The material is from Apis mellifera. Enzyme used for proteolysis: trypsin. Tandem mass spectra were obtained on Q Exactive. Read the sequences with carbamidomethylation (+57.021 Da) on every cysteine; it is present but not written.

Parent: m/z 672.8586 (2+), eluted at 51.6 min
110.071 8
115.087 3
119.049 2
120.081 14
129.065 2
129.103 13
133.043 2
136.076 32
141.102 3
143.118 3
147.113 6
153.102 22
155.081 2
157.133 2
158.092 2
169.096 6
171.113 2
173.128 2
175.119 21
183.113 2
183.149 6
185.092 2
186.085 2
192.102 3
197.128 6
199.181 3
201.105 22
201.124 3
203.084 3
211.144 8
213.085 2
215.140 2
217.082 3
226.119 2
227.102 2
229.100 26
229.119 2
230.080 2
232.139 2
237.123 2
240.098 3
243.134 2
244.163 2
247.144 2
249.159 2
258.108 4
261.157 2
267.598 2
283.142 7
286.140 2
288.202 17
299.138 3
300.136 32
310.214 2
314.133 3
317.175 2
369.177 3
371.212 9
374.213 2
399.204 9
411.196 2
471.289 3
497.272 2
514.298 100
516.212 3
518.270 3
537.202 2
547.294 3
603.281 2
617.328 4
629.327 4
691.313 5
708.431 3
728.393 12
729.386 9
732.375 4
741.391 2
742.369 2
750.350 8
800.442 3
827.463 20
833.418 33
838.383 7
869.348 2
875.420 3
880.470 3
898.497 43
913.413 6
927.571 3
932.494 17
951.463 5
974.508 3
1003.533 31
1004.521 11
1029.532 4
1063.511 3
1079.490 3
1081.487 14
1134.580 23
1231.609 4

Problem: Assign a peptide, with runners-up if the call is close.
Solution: IPMAVTNAVSWR
Match probability: 99%

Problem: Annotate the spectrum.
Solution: 175.119 is y1, 547.294 is y4, 732.375 is y6, 833.418 is y7, 932.494 is y8, 1003.533 is y9, 1134.580 is y10, 1231.609 is y11, 211.144 is b2, 158.092 is y1-NH3, 880.470 is b9-NH3, 183.149 is a2